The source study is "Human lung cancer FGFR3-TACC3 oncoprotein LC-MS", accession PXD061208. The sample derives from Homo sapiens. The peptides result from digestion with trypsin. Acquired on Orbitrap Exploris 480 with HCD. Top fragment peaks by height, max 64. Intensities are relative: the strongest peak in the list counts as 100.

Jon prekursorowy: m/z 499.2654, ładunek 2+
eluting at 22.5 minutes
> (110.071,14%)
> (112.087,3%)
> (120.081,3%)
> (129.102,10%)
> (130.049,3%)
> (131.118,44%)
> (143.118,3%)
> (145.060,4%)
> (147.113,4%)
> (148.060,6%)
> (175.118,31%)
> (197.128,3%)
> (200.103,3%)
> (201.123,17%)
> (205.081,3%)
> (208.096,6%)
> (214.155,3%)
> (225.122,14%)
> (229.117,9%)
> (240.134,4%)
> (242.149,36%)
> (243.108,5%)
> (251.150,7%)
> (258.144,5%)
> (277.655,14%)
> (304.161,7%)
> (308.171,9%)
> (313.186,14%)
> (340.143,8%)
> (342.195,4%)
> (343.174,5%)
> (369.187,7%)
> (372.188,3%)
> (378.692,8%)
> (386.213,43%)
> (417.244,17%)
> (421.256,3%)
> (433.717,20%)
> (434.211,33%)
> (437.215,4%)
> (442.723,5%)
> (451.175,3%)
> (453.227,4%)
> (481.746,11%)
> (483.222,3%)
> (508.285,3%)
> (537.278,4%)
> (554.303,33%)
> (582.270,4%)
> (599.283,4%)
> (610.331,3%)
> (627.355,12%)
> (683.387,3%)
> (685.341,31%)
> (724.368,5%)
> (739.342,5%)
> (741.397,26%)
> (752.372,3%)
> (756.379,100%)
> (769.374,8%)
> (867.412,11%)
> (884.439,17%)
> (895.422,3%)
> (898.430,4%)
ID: LQAMHLER 99%
Mods: none | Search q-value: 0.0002 | From protein: RNA cytosine C(5)-methyltransferase NSUN2 (NSUN2, Q08J23) | Position in protein: 401-408 | Taxon: Homo sapiens | Neutral mass: 996.516 Da | Order not shown by the fragments: none
Annotated peaks:
> (110.071,14%) immonium H
> (112.087,3%) immonium R-NH3
> (120.081,3%) unassigned
> (129.102,10%) unassigned
> (130.049,3%) unassigned
> (131.118,44%) unassigned
> (143.118,3%) unassigned
> (145.060,4%) unassigned
> (147.113,4%) unassigned
> (148.060,6%) unassigned
> (175.118,31%) y1
> (197.128,3%) unassigned
> (200.103,3%) int QA
> (201.123,17%) unassigned
> (205.081,3%) unassigned
> (208.096,6%) unassigned
> (214.155,3%) a2
> (225.122,14%) b2-NH3
> (229.117,9%) unassigned
> (240.134,4%) unassigned
> (242.149,36%) b2
> (243.108,5%) unassigned
> (251.150,7%) int HL
> (258.144,5%) unassigned
> (277.655,14%) y4^2
> (304.161,7%) y2
> (308.171,9%) unassigned
> (313.186,14%) b3
> (340.143,8%) int AMH
> (342.195,4%) unassigned
> (343.174,5%) y5^2
> (369.187,7%) unassigned
> (372.188,3%) unassigned
> (378.692,8%) y6^2
> (386.213,43%) unassigned
> (417.244,17%) y3
> (421.256,3%) unassigned
> (433.717,20%) y7-H2O^2
> (434.211,33%) y7-NH3^2
> (437.215,4%) unassigned
> (442.723,5%) y7^2
> (451.175,3%) unassigned
> (453.227,4%) int AMHL
> (481.746,11%) unassigned
> (483.222,3%) unassigned
> (508.285,3%) unassigned
> (537.278,4%) y4-NH3
> (554.303,33%) y4
> (582.270,4%) unassigned
> (599.283,4%) unassigned
> (610.331,3%) unassigned
> (627.355,12%) unassigned
> (683.387,3%) unassigned
> (685.341,31%) y5
> (724.368,5%) unassigned
> (739.342,5%) unassigned
> (741.397,26%) unassigned
> (752.372,3%) unassigned
> (756.379,100%) y6
> (769.374,8%) unassigned
> (867.412,11%) y7-NH3
> (884.439,17%) y7
> (895.422,3%) unassigned
> (898.430,4%) unassigned